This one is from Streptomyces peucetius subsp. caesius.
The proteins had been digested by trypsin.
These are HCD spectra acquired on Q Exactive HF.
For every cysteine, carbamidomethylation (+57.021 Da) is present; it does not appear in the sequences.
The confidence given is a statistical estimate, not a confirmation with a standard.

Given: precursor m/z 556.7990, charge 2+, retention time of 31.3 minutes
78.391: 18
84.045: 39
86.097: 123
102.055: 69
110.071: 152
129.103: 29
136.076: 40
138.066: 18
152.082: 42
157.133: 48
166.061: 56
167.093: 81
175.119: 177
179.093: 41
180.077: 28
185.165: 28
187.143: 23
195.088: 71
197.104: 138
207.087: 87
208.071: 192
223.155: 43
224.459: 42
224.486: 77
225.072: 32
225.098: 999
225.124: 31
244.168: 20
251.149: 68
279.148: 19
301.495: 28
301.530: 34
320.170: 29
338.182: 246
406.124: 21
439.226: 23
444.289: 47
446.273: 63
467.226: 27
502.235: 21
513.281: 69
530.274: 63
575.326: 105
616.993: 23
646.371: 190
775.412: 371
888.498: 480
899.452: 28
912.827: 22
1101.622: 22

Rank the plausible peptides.
SHLEAMAVVR (high, 99%)

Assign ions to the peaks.
* 225.098 = b2
* 888.498 = y8
* 775.412 = y7
* 338.182 = b3
* 646.371 = y6
* 175.119 = y1
* 110.071 = imm(H)
* 197.104 = a2
* 86.097 = imm(L/I)
* 207.087 = b2-18
* 102.055 = imm(E)
* 513.281 = y9^2
* 251.149 = internal-HL
* 444.289 = y4
* 223.155 = internal-HL-28
* 84.045 = imm(E-18)
* 320.170 = b3-18
* 467.226 = b4
* 439.226 = a4